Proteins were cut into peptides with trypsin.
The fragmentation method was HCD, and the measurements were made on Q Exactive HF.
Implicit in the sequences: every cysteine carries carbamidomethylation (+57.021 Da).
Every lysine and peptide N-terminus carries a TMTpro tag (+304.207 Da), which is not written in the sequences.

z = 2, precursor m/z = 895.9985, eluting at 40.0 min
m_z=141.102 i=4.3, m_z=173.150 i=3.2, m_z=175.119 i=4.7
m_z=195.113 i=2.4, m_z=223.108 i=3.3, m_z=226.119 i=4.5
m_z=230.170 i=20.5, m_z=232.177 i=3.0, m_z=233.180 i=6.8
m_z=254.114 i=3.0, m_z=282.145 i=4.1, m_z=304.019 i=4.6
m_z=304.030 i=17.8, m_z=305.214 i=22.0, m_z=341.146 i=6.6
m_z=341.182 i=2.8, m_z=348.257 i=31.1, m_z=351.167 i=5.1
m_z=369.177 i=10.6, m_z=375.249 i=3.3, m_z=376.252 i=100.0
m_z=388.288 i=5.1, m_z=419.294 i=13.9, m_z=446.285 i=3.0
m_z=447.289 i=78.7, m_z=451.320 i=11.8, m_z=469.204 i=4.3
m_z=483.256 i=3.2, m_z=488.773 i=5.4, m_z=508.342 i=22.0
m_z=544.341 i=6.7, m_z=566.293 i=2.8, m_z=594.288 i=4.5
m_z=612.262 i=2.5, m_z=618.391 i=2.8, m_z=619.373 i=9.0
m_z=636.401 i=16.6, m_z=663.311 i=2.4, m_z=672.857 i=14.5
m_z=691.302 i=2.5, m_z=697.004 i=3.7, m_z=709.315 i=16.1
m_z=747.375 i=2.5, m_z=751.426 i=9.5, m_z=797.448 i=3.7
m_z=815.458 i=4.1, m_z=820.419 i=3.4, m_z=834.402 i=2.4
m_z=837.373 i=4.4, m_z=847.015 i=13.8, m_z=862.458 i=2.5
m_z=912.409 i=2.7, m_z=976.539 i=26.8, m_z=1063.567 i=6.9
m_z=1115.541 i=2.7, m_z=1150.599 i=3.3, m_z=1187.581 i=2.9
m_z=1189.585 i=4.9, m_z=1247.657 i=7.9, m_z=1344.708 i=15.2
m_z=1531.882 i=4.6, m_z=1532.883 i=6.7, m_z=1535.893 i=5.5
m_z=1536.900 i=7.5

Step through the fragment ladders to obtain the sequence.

Charge 2+ and m/z 895.9985 put the neutral mass of the precursor at 1789.982 Da.

y ladder (C-terminus first), start = water + proton (19.018):
y1 451.320: +432.302 = K(+304.21)
y2 508.342: +57.022 = G
y3 636.401: +128.059 = Q
y4 751.426: +115.025 = D
y6 976.539: +225.113 = a mass that would fit P + Q
y7 1063.567: +87.028 = S
y8 1150.599: +87.032 = S
y9 1247.657: +97.058 = P
y10 1344.708: +97.051 = P
From the last y ion to the whole peptide (MH+): 446.28 = maybe A + A, after taking off the terminal +304.21

Reading the b ions from the N-terminus, with a proton (1.007) as the start:
b1 376.252: +375.245 = A with the terminal +304.21
b2 447.289: +71.037 = A
b3 544.341: +97.052 = P
b? 815.458: +271.117 = a mass that would fit D + R

Sequence with mass gaps: AAPPSS(225.113 Da)DQGK.

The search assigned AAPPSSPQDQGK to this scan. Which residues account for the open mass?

PQ weighs 225.111, for the gap of 225.113.
Calculated mass 1789.982 Da; observed 1789.982 Da.

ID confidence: 99%
Annotated peaks:
  195.11 internal PP
  226.12 internal PQ
  282.15 internal PPS
  305.21 cleaved tag
  341.15 internal PQD
  348.26 a1
  369.18 internal PPSS
  376.25 b1
  419.29 a2
  447.29 b2
  451.32 y1
  469.20 internal PQDQ
  488.77 y6^2+
  508.34 y2
  544.34 b3
  594.29 internal PPSSPQ
  612.26 internal PSSPQD
  618.39 y3-18
  619.37 y3-17
  636.40 y3
  672.86 y10^2+
  751.43 y4
  797.45 b6-18
  815.46 b6
  862.46 y5-17
  976.54 y6
  1063.57 y7
  1150.60 y8
  1247.66 y9
  1344.71 y10